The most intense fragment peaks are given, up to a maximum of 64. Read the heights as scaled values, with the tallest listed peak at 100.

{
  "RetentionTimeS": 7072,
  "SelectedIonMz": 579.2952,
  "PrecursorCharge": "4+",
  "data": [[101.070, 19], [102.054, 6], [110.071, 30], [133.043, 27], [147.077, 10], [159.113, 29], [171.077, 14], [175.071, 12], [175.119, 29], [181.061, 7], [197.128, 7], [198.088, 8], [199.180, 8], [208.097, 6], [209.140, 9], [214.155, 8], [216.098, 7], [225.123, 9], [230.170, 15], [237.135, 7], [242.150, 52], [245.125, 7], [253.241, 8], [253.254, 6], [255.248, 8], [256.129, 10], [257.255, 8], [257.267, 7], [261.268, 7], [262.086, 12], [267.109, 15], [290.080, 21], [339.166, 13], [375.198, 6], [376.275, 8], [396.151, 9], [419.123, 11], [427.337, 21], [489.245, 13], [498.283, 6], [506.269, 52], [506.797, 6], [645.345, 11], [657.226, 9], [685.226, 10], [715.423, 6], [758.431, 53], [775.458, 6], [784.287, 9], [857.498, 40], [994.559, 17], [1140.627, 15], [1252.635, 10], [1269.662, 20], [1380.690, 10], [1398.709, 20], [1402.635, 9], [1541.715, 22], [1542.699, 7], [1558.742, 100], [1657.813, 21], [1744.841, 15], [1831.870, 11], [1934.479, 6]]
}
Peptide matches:
#1 AGILQSSVC[Carbamidomethyl]EEEHVLRPFSR (firm)
Theoretical neutral mass: 2313.1536 Da | Precursor error: -0.8 ppm | Intensity explained: 74%
Fragment assignments: {"1558.74": "y12", "758.43": "y6-NH3", "506.27": "y4", "242.15": "b3", "857.50": "y7-NH3", "110.07": "imm. H", "175.12": "y1", "133.04": "imm. C(cam)", "1541.72": "y12-NH3", "290.08": "internal-C[Carbamidomethyl]E", "1657.81": "y13", "1398.71": "y11", "1269.66": "y10", "101.07": "a2", "994.56": "y8-NH3", "1140.63": "y9", "1744.84": "y14", "267.11": "internal-EH", "489.25": "y4-NH3", "175.07": "internal-SS", "262.09": "internal-C[Carbamidomethyl]E-CO", "1831.87": "y15", "419.12": "internal-C[Carbamidomethyl]EE", "645.35": "y5-NH3", "1380.69": "y11-H2O", "1252.64": "y10-NH3", "147.08": "internal-SS-CO", "396.15": "internal-EEH", "209.14": "internal-HV-CO", "198.09": "internal-QS-H2O", "214.16": "a3", "216.10": "internal-QS", "245.13": "y2-NH3", "237.14": "internal-HV", "102.05": "imm. E", "775.46": "y6"}

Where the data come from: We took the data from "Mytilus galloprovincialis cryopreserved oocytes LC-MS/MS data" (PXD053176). Sampled organism(s): Mytilus galloprovincialis. Recorded for this sample: material: oocytes; multiplexed conditions: seawater control, DMSO 1.5 M, ethylene glycol 1.5 M, each cryoprotectant with flash freezing or monitored slow freezing; fraction: 3. Digestion: trypsin. Instrument of acquisition: LTQ Orbitrap Elite.